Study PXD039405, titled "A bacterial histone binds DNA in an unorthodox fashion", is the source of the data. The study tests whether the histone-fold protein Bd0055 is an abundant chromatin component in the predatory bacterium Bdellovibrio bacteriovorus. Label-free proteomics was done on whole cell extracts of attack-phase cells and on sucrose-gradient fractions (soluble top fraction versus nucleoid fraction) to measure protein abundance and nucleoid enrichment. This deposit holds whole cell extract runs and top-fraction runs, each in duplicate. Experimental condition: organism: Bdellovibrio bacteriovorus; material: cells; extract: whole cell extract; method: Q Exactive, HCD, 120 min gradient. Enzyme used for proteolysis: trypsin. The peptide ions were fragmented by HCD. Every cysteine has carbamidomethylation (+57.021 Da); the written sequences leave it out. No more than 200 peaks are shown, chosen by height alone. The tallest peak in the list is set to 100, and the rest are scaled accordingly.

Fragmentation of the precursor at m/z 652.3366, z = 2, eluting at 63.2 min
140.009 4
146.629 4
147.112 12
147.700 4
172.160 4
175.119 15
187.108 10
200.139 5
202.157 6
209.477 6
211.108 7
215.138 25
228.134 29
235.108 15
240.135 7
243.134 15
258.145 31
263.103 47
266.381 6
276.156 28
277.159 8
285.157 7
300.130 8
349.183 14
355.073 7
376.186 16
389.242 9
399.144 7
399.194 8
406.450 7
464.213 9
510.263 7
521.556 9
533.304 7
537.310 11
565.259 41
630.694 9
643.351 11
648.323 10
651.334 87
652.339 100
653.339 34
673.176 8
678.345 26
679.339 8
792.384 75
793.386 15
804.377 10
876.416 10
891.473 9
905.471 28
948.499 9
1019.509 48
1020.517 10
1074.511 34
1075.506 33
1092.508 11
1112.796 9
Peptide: VGQNLNLTDSSR (0.99)
Molecular formula: C52H90N18O21 | Monoisotopic mass: 1302.6528 Da | Error: +4.5 ppm | Cleavages seen: 8 of 11 | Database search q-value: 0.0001 | Observed mass: 1302.659 Da | Residues whose order the peaks leave open: V1-Q3
Peak labels: 175.119 (y1); 285.157 (b3); 300.130 (int(GQN)); 349.183 (y3); 399.194 (b4); 464.213 (y4); 510.263 (y9(2+)); 565.259 (y5); 652.339 (parent(2+)); 678.345 (y6); 792.384 (y7); 793.386 (y7 iso1); 905.471 (y8); 1019.509 (y9); 1020.517 (y9 iso1)